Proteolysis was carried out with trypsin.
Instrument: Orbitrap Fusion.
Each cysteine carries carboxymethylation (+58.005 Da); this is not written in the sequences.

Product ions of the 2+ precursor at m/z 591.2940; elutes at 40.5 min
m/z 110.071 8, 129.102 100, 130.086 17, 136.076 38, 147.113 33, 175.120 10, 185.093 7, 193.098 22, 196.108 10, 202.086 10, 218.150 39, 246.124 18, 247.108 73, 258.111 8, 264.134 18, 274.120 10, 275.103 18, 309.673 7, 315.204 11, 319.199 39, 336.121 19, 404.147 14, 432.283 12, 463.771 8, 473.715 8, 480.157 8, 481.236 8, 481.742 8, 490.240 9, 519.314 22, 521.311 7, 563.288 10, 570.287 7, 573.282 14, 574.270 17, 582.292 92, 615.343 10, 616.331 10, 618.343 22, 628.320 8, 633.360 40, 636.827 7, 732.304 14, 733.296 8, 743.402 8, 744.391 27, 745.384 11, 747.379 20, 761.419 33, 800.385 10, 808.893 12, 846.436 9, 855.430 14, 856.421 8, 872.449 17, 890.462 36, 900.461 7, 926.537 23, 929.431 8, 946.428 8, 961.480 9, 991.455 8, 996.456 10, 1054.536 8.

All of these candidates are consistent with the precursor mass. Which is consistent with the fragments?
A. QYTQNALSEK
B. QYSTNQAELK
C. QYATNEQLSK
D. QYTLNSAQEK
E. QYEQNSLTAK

E

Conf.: 0.99
Peaks accounted for:
ion	m/z
y1-H2O	129.10
y1-NH3	130.09
immonium Y	136.08
y1	147.11
y2	218.15
int. EQ	258.11
a2	264.13
b2-H2O	274.12
b2-NH3	275.10
y3	319.20
b3-NH3	404.15
y4	432.28
y5	519.31
precursor-H2O^2	582.29
y6-H2O	615.34
y6-NH3	616.33
y6	633.36
b6-H2O	732.30
y7-H2O	743.40
y7-NH3	744.39
y7	761.42
y8-H2O	872.45
y8	890.46
b8-H2O	946.43